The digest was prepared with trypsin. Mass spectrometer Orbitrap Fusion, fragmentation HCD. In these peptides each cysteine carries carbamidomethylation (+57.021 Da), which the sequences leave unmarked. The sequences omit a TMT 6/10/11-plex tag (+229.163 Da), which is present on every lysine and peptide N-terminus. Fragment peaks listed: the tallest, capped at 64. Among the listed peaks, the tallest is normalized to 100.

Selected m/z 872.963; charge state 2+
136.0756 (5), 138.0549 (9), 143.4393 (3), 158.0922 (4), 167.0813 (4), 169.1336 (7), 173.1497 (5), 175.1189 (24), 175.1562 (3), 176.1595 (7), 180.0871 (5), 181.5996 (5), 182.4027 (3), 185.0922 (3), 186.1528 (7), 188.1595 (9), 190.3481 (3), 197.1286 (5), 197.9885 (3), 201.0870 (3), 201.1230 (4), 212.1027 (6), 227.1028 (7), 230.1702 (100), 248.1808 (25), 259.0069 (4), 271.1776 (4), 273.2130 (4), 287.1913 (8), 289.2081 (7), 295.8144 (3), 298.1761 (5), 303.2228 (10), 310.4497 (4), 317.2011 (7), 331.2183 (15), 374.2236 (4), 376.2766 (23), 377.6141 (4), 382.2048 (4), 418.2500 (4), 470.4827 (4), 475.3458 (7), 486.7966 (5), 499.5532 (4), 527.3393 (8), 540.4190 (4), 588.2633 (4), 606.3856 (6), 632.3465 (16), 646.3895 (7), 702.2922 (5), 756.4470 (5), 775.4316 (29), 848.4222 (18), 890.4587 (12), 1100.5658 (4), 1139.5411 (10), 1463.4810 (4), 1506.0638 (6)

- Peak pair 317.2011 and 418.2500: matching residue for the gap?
  Difference 101.0489, in line with threonine (T) (residue mass 101.0477).

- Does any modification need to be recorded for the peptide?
  No modifications to list.

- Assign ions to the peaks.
  Y immonium 136.0756, whole tag 230.1702, a1 289.2081, b1 317.2011, y1 376.2766, b2 418.2500, y2 475.3458, y3 606.3856, b4 632.3465, b6 848.4222, b8 1139.5411

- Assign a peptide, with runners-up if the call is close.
  - STVDTDYQMVK (99%)

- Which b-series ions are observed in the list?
  b1, b2, b4, b6 and b8.